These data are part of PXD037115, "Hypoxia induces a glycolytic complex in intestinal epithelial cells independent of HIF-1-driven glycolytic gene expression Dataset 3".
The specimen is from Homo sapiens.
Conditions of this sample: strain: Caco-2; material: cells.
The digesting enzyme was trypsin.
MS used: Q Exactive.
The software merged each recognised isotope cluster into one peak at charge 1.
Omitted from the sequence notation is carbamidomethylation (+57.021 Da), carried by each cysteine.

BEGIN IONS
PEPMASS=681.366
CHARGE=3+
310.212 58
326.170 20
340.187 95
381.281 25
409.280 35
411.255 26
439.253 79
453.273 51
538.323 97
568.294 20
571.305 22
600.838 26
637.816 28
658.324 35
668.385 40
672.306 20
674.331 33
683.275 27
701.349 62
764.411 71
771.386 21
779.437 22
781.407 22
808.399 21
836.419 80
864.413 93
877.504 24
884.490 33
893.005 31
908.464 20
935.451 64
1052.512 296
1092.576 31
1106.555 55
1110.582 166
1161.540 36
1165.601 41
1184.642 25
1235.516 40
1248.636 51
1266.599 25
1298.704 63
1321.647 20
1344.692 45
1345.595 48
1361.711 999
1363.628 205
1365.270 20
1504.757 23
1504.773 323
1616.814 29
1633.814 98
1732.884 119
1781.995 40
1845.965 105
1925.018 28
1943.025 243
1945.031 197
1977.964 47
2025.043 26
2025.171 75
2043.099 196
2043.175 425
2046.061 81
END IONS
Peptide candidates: {"VPIVEPEILPDGDHDLKR": "99%"}
Modified residues: none
Chemical formula: C91H148N24O29
Calculated mass: 2041.0844 Da
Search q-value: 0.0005
Peptide ends: one end was not made by the enzyme
Assignments: 310.21 b3; 326.17 VEP internal; 340.19 PEI internal; 409.28 b4; 439.25 PIVE internal; 453.27 PEIL internal; 538.32 b5; 668.39 y5; 764.41 b7; 808.40 y14-H2O^2; 877.50 b8; 1052.51 y9; 1165.60 y10; 1504.77 y13; 1633.81 y14; 1732.88 y15; 1845.97 y16; 1925.02 y17-H2O; 1943.03 y17